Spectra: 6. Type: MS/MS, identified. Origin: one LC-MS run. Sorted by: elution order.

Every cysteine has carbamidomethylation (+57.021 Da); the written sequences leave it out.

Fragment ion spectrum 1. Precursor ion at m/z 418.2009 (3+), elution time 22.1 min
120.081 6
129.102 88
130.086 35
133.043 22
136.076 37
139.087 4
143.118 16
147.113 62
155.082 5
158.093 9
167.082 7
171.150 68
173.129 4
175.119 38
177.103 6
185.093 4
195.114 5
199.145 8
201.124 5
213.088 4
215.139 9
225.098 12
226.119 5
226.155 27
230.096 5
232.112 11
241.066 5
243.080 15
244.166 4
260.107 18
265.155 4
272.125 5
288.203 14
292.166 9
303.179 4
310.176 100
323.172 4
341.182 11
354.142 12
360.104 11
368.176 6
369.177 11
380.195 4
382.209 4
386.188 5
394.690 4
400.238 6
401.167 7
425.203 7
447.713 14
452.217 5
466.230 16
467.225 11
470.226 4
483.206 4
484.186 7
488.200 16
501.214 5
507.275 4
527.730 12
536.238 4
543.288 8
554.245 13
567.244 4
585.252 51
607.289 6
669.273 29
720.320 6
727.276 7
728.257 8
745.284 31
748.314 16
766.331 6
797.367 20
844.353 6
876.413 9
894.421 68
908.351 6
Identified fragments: y(1) +K (147.11), y(2) +Y (310.18), y(3) +D (425.20), y(4) +E (554.25), y(5) +D (669.27), y(6) +K (797.37), y(7) +P (894.42), y(7)^2+ (447.71), y(8)^2+ +C (527.73), b(2) +VV (199.15), y(1)-H2O (129.10), y(1)-NH3 (130.09), y(2)-H2O (292.17), y(4)-H2O (536.24), y(7)-H2O (876.41), a(2) (171.15), internal-PK (226.16), internal-VC-CO (232.11), internal-VC (260.11), internal-PKD (341.18), internal-DED (360.10), internal-CPK (386.19), internal-PKDE (470.23), internal-KDED (488.20), internal-CPKD (501.21), internal-PKDED (585.25), internal-PKDEDY (748.31), immonium C(cam) (133.04), immonium Y (136.08)
Rank 1: VVCPKDEDYK (confidence 0.99)
Mods: only the fixed ones; Elemental formula: C54H85N13O19S

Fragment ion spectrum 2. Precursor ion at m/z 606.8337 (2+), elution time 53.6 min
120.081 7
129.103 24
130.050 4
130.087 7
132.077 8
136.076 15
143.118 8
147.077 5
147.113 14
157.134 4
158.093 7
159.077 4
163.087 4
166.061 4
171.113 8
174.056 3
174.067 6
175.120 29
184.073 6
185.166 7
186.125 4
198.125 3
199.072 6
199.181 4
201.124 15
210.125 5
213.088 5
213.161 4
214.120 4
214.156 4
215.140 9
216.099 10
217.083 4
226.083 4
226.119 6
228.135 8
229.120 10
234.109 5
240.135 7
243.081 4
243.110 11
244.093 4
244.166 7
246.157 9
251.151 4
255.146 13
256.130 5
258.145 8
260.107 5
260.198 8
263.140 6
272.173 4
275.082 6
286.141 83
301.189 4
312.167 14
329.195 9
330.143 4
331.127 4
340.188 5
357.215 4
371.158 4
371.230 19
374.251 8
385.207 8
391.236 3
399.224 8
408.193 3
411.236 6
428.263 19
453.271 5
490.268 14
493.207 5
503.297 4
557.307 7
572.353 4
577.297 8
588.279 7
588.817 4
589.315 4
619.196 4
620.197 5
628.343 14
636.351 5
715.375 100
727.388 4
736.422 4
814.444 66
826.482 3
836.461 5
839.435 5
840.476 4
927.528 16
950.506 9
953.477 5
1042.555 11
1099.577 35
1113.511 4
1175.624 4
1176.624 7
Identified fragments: y(1) +R (175.12), y(2) +P (272.17), y(3) +G (329.20), y(4) +V (428.26), y(5) +E (557.31), y(6) +A (628.34), y(7) +S (715.38), y(8) +V (814.44), y(9) +L (927.53), y(10) +D (1042.56), y(11) +G (1099.58), b(2) +IG (171.11), b(3) +D (286.14), b(4) +L (399.22), y(1)-NH3 (158.09), y(2)-NH3 (255.15), y(3)-NH3 (312.17), y(4)-NH3 (411.24), a(2) (143.12), a(3) (258.15), a(4) (371.23), internal-SA (159.08), internal-LV-CO (185.17), internal-DL-CO (201.12), internal-LV (213.16), internal-DL (229.12), internal-GDLV (385.21)
Rank 1: IGDLVSAEVGPR (confidence 0.99)
Mods: none; Elemental formula: C52H89N15O18

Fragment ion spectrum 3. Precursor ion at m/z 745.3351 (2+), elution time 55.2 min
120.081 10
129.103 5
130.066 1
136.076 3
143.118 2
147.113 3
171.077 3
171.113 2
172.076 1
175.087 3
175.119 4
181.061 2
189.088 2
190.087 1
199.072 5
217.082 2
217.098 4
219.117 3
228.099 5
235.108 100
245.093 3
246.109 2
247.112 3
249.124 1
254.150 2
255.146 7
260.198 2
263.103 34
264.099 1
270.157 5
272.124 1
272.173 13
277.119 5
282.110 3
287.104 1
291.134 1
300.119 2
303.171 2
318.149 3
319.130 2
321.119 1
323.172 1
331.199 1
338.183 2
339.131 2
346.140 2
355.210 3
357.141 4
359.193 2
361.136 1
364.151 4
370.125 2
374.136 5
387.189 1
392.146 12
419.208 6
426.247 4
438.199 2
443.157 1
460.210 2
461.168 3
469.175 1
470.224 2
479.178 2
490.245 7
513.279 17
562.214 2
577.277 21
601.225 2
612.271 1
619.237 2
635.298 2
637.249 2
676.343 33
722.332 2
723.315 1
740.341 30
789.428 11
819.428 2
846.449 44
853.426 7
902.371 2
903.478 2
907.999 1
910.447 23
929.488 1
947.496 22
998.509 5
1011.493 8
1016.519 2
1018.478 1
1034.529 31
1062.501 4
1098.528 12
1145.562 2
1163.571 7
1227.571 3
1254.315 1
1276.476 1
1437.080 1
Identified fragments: y(1) +R (175.12), y(2) +P (272.17), y(3) +M[+15.9949] (419.21), y(4) +A (490.25), y(5) +S (577.28), y(6) +Y (740.34), y(7) +L (853.43), y(8) +G (910.45), y(9) +T (1011.49), y(10) +S (1098.53), y(11) +E (1227.57), b(2) +DF (263.10), b(3) +E (392.15), b(4) +S (479.18), b(6) +TG (637.25), y(2)-NH3 (255.15), y(3)-CH4SO (355.21), y(4)-CH4SO (426.25), y(5)-CH4SO (513.28), y(6)-CH4SO (676.34), y(6)-H2O (722.33), y(6)-NH3 (723.32), y(7)-CH4SO (789.43), y(8)-CH4SO (846.45), y(9)-CH4SO (947.50), y(10)-CH4SO (1034.53), y(11)-CH4SO (1163.57), b(2)-H2O (245.09), b(3)-H2O (374.14), b(4)-H2O (461.17), b(5)-H2O (562.21), b(6)-H2O (619.24), a(2) (235.11), a(3) (364.15), internal-GL-CO (143.12), internal-ST-H2O (171.08), internal-GL (171.11), internal-ST (189.09), internal-ES-H2O (199.07), internal-ES (217.08), internal-STG-H2O (228.10), internal-STG (246.11), internal-FE-CO (249.12), internal-FE (277.12), internal-STGL (359.19), internal-YSAM[+15.9949] (469.18), immonium F (120.08), immonium Y (136.08)
Rank 1: DFESTGLYSAM[+15.9949]PR (confidence 0.99)
Mods: oxidation on M11; Elemental formula: C64H96N16O23S

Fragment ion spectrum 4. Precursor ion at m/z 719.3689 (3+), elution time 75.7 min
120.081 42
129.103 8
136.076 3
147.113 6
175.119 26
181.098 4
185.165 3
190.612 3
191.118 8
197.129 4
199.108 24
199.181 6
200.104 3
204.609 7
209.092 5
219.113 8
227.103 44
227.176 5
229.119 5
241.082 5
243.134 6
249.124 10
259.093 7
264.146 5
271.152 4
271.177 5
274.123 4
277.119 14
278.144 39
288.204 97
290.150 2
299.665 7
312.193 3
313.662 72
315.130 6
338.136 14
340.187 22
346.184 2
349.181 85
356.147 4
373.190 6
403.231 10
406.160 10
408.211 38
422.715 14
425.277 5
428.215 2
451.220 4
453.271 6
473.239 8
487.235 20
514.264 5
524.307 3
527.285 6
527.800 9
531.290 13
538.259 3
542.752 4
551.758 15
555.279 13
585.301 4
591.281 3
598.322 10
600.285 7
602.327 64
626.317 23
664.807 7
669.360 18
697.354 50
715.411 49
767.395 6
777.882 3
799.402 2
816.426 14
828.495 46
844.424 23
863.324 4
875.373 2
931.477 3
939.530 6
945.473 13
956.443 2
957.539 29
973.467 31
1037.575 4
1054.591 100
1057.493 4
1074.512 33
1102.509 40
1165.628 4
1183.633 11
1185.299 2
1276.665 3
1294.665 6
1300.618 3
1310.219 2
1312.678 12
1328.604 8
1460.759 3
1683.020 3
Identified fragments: y(1) +R (175.12), y(2) +I (288.20), y(3) +D (403.23), y(4) +Q (531.29), y(5) +A (602.33), y(6) +L (715.41), y(7) +L (828.50), y(8) +E (957.54), y(9) +P (1054.59), y(9)^2+ (527.80), y(10) +E (1183.63), y(11) +E (1312.68), b(3) +RGG (271.15), b(4) +H (408.21), b(4)^2+ (204.61), b(5) +F (555.28), b(5)^2+ (278.14), b(6) +A (626.32), b(6)^2+ (313.66), b(7) +A (697.35), b(7)^2+ (349.18), b(8) +F (844.42), b(8)^2+ (422.72), b(9) +E (973.47), b(9)^2+ (487.24), b(10) +E (1102.51), b(10)^2+ (551.76), b(11)^2+ +P (600.29), b(12) +E (1328.60), b(12)^2+ (664.81), y(2)-NH3 (271.18), y(4)-NH3 (514.26), y(5)-NH3 (585.30), y(8)-H2O (939.53), y(9)-NH3 (1037.58), y(10)-H2O (1165.63), y(11)-H2O (1294.67), b(5)-NH3 (538.26), b(9)-NH3 (956.44), b(10)-H2O^2+ (542.75), b(11)-H2O^2+ (591.28), a(5) (527.29), a(6) (598.32), a(7) (669.36), a(8) (816.43), a(9) (945.47), a(10) (1074.51), a(12) (1300.62), internal-FA-CO (191.12), internal-EP-CO (199.11), internal-LL-CO (199.18), internal-AQ (200.10), internal-EP-H2O (209.09), internal-FA (219.11), internal-EP (227.10), internal-LL (227.18), internal-DI (229.12), internal-EE-H2O (241.08), internal-EL (243.13), internal-FE-CO (249.12), internal-EE (259.09), internal-FE (277.12), internal-FAA (290.15), internal-AQD (315.13), internal-EEP-H2O (338.14), internal-PEL (340.19), internal-EEP (356.15), internal-FEE (406.16), internal-LAQD (428.22), internal-PELL (453.27), internal-PELLA (524.31), immonium F (120.08)
Rank 1: RGGHFAAFEEPELLAQDIR (confidence 0.99)
Mods: none; Elemental formula: C96H146N28O29

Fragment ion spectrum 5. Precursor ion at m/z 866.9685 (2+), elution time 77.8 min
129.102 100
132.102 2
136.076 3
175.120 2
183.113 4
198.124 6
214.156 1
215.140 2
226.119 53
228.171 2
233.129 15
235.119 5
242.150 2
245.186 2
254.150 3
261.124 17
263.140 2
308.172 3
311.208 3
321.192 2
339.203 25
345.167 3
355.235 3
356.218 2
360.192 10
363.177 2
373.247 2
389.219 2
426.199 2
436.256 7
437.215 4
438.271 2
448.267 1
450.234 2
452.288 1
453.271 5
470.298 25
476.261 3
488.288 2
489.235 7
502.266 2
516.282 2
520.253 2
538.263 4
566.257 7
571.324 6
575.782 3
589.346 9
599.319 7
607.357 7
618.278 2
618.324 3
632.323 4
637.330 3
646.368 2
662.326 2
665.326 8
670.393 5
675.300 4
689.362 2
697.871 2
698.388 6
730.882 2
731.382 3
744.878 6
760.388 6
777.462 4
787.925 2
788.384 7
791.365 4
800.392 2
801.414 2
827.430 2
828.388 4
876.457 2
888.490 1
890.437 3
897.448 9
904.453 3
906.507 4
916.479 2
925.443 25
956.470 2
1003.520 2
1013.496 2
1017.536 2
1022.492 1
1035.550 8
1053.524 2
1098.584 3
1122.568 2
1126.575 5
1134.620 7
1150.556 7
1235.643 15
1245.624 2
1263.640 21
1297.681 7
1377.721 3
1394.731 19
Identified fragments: y(1) +I (132.10), y(2) +I (245.19), y(3) +Q (373.25), y(4) +P (470.30), y(5) +H (607.36), y(7) +GL (777.46), y(8) +E (906.51), y(9) +E (1035.55), y(10) +V (1134.62), y(11) +Y (1297.68), y(12) +P (1394.73), y(12)^2+ (697.87), b(3) +[-17.0265]-QVK (339.20), b(4) +P (436.26), b(5) +Y (599.32), b(6) +V (698.39), b(7) +E (827.43), b(8) +E (956.47), b(9) +G (1013.50), b(10) +L (1126.58), b(11) +H (1263.64), b(11)^2+ (632.32), b(13)^2+ +PQ (744.88), b(14)^2+ +I (801.41), y(3)-H2O (355.24), y(3)-NH3 (356.22), y(4)-H2O (452.29), y(4)-NH3 (453.27), y(8)-H2O (888.49), y(9)-H2O (1017.54), y(12)-NH3^2+ (689.36), b(3)-H2O (321.19), b(11)-H2O (1245.62), a(2) (183.11), a(3) (311.21), a(5) (571.32), a(6) (670.39), a(10) (1098.58), a(11) (1235.64), internal-GLH (308.17), internal-PYV (360.19), internal-HPQ (363.18), internal-KPY (389.22), internal-EGLH (437.22), internal-LHPQ (476.26), internal-VKPY (488.29), internal-PYVE (489.24), internal-PYVEE (618.28), internal-PYVEEG (675.30), immonium Y (136.08)
Rank 1: [-17.0265]-QVKPYVEEGLHPQII (confidence 0.99)
Mods: cyclisation to pyroglutamate on the N-terminus; Elemental formula: C81H125N19O23

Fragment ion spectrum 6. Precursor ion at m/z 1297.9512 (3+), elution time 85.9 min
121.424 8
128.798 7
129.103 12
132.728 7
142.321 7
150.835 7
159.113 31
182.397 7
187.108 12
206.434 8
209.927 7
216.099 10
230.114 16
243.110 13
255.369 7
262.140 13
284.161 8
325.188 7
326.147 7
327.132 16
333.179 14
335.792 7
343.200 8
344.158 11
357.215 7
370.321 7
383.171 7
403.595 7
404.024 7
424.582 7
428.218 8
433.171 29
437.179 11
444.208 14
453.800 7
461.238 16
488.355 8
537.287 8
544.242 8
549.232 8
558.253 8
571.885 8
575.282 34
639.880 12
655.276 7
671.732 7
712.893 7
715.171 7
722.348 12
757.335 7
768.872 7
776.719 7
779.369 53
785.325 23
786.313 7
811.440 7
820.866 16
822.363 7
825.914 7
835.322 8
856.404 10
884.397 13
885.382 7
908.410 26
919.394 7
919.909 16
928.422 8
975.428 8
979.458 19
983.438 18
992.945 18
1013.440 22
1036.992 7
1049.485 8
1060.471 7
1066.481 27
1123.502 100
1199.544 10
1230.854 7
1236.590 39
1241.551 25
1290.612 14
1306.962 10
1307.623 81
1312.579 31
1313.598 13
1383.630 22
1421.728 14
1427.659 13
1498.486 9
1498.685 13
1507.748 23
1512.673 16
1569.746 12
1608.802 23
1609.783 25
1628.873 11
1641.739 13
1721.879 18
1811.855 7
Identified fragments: y(2) +DK (262.14), y(3) +A (333.18), y(4) +Q (461.24), y(5) +N (575.28), y(6) +F (722.35), y(7) +G (779.37), y(8) +E (908.41), y(9) +A (979.46), y(10) +S (1066.48), y(11) +G (1123.50), y(12) +I (1236.59), y(13) +A (1307.62), y(15) +SI (1507.75), y(16) +T (1608.80), y(17) +I (1721.88), b(2) +SV (187.11), b(3) +P (284.16), b(12) (1199.54), b(14) +DL (1427.66), b(15) +A (1498.69), b(16) +A (1569.75), y(1)-H2O (129.10), y(4)-NH3 (444.21), y(5)-NH3 (558.25), y(13)-NH3 (1290.61), a(2) (159.11), internal-NT (216.10), internal-TQ (230.11), internal-QN (243.11), internal-TQI-H2O (325.19), internal-QNT-H2O (326.15), internal-TQI (343.20), internal-QNT (344.16), internal-PGYD (433.17)
Rank 1: SVPGYDASGHVEDLAAEQNTQITSIAIGSAEGFNQADK at M+1 (confidence 0.90)
Mods: none; Elemental formula: C165H256N46O63

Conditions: The analysed material came from Homo sapiens. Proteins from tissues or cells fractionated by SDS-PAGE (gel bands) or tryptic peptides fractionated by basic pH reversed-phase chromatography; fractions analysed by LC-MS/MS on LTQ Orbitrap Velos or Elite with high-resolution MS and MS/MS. How were the ions fragmented? By HCD.